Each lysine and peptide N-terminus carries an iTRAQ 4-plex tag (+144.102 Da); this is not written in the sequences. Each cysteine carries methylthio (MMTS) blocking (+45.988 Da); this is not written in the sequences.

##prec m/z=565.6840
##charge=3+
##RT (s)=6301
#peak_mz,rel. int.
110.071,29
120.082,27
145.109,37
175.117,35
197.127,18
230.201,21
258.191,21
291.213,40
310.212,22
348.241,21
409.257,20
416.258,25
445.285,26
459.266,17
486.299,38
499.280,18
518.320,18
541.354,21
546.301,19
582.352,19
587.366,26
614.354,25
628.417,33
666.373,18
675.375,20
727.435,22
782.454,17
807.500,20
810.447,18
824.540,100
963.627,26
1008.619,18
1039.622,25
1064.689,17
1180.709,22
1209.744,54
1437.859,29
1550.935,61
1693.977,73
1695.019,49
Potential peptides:
  LLDQTRPVLVQLR [0.99]
PTMs: only the fixed ones | Mass error: -1.4 ppm | Backbone bonds with an ion: 8 of 12 | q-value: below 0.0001 | Neutral mass: 1694.030 Da | Order taken from the database: L2-D3, T5-R6, P7-V8, Q11-L12
Labelled peaks:
145.109,whole tag
175.117,y1
197.127,internal-PV
230.201,a1
258.191,b1
310.212,internal-PVL
416.258,y3
486.299,b3
541.354,y9(2+)
582.352,b9-NH3(2+)
614.354,b4
628.417,y5
807.500,y7-NH3
824.540,y7
963.627,y8-NH3
1180.709,b9
1209.744,y10
1437.859,y12
1695.019,precursor

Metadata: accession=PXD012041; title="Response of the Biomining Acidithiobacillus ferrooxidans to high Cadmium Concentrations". Taxon: Acidithiobacillus ferrooxidans ATCC 53993. Sample details: strain: ATCC 53993; material: cells; itraq mix: control (114), adapted to 100 mM CdSO4 (115), 60 min shock in 75 mM CdSO4 (116). Proteins were digested with trypsin. The instrument was TripleTOF 5600.